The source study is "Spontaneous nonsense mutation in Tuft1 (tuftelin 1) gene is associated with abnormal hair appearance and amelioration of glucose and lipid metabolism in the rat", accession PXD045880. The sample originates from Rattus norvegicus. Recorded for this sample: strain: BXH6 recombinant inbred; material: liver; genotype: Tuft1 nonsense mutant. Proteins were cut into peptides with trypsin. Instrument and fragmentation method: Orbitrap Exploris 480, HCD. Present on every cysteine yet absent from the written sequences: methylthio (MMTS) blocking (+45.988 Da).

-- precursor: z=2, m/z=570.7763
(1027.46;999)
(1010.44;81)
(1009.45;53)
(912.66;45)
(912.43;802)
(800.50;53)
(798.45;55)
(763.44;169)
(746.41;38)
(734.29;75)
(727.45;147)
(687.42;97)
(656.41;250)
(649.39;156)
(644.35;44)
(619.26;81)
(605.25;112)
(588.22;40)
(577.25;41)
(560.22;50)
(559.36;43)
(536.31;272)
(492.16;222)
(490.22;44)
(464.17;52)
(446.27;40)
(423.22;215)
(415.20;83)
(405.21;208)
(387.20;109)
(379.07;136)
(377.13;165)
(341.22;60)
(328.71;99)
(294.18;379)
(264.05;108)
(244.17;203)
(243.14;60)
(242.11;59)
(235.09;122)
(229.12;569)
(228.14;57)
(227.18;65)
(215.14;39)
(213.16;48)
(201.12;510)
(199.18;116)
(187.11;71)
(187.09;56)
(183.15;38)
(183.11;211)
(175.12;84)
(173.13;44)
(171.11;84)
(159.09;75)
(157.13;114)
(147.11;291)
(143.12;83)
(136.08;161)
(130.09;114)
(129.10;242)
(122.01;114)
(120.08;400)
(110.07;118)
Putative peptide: IDCNLLEFK - 0.99
Modified residues: only the fixed ones
Elemental formula: C50H81N11O15S2
Calculated mass: 1139.5355 Da
Explained intensity: 69%
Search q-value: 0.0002
Measured neutral mass: 1139.538 Da
Order taken from the database: none
Identified fragments:
120.08: imm F
129.10: y1-18
130.09: y1-17
147.11: y1
199.18: int LL-28
201.12: a2
215.14: int LE-28
227.18: int LL
228.14: int NL
229.12: b2
243.14: int LE
264.05: int CN
294.18: y2
341.22: int NLL
377.13: int CNL
379.07: int DCN
405.21: y3-18
423.22: y3
464.17: a4
490.22: int CNLL
492.16: b4
536.31: y4
577.25: a5
588.22: b5-17
605.25: b5
649.39: y5
746.41: y6-17
763.44: y6
912.43: y7
1009.45: y8-18
1027.46: y8